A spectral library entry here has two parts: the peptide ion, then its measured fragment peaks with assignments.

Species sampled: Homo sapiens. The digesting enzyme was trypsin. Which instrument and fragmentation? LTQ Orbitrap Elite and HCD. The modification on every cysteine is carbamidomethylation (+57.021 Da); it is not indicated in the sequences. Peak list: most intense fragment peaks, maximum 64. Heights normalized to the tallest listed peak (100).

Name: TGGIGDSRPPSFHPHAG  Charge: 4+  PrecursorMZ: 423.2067
110.07 36 H immonium
113.07 8
115.05 6 internal-GG
120.08 14 F immonium
129.10 8
131.08 27 a2
143.12 82 internal-GI-CO
147.08 9 y2
159.08 30 b2
166.06 7
171.11 12 internal-GI
207.12 20 internal-HP-CO
216.10 11 b3
227.11 5
228.13 7 internal-GGI
235.12 39 internal-HP
284.14 20 y3
294.12 8
301.19 4
306.15 6 internal-PHA
363.18 5 y4-H2O
380.87 20
381.19 66 y4
397.20 6 y11^3
397.90 6
405.87 15
409.72 5
416.19 13 internal-GDSR
440.77 4
440.83 19
454.55 6 y13^3
458.78 16
467.24 6
473.73 8 y9^2
476.79 22
477.23 10
491.23 9
494.80 16
500.24 5
508.26 10
512.81 5
518.25 5 y5
522.27 5
594.29 20
595.30 39 y11^2
608.29 20
643.81 7 y12-H2O^2
644.30 6 y12-NH3^2
652.81 11 y12^2
665.33 4
672.32 9
681.32 100 y13^2
697.33 5
737.87 4
738.37 4
809.41 13
816.40 6
844.40 12
924.44 4
946.46 11 y9
947.44 6
953.46 10
981.45 47
983.48 4
Confidence: 0.99